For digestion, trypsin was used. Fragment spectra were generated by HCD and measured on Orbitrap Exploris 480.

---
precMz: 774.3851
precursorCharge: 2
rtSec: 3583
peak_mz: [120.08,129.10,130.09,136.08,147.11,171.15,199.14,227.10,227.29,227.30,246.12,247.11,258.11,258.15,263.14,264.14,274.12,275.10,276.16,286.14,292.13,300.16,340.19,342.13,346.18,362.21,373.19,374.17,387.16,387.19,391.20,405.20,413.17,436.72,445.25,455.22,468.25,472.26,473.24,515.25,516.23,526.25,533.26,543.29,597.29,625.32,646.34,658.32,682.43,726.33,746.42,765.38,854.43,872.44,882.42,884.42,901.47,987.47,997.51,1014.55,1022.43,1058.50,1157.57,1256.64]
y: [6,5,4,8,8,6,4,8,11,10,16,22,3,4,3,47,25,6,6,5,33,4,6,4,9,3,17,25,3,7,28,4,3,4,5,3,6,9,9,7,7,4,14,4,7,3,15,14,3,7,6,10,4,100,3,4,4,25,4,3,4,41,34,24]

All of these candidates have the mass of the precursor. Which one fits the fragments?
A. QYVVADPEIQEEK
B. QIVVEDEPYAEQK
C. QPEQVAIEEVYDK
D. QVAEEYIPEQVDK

Candidate A. Matching b and y ions: 13 for A, 1 for B, 1 for C and 1 for D.

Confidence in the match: confident, 99%
Assigned peaks: 147.11 is y1, 276.16 is y2, 405.20 is y3, 533.26 is y4, 646.34 is y5, 872.44 is y7, 436.72 is y7^2, 987.47 is y8, 1058.50 is y9, 1157.57 is y10, 1256.64 is y11, 292.13 is b2, 391.20 is b3, 129.10 is y1-H2O, 130.09 is y1-NH3, 258.15 is y2-H2O, 387.19 is y3-H2O, 515.25 is y4-H2O, 516.23 is y4-NH3, 854.43 is y7-H2O, 274.12 is b2-H2O, 275.10 is b2-NH3, 373.19 is b3-H2O, 374.17 is b3-NH3, 472.26 is b4-H2O, 473.24 is b4-NH3, 543.29 is b5-H2O, 658.32 is b6-H2O, 884.42 is b8-H2O, 997.51 is b9-H2O, 264.14 is a2, 765.38 is precursor-H2O^2, 171.15 is internal VV-CO, 199.14 is internal VV, 227.10 is internal PE, 258.11 is internal QE, 263.14 is internal YV, 286.14 is internal VAD, 340.19 is internal PEI, 342.13 is internal DPE, 362.21 is internal YVV, 387.16 is internal QEE, 413.17 is internal ADPE, 455.22 is internal DPEI, 468.25 is internal PEIQ, 597.29 is internal PEIQE, 726.33 is internal PEIQEE, 136.08 is imm. Y